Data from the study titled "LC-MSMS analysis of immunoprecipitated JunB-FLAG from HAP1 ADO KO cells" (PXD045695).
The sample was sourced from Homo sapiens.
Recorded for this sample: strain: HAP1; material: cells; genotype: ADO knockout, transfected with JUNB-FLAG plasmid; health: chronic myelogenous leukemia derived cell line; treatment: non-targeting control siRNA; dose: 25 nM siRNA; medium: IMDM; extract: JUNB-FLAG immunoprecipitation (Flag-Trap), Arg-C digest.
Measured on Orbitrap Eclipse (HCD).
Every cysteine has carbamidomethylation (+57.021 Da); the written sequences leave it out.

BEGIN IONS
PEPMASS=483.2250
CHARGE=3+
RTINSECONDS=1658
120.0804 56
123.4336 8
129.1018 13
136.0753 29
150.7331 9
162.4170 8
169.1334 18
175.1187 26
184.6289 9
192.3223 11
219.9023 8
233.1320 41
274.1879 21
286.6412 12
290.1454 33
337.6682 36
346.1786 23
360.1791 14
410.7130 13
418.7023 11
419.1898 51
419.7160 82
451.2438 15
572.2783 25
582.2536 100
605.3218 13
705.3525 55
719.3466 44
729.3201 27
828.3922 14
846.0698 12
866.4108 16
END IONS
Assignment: GKRDDFFYEDR (0.99)
Mods: none | Elemental formula: C64H90N18O21 | Monoisotopic mass: 1446.6528 Da | Share of listed intensity explained: 51% | Bonds covered: 6 of 10 | Species: Homo sapiens | Observed mass: 1446.653 Da
Annotated peaks: 582.2536 is y4; 120.0804 is immonium F; 419.1898 is y3; 719.3466 is b6; 290.1454 is y2; 136.0753 is immonium Y; 729.3201 is y5; 175.1187 is y1; 572.2783 is b5; 866.4108 is b7; 360.1791 is b6^2+; 286.6412 is b5^2+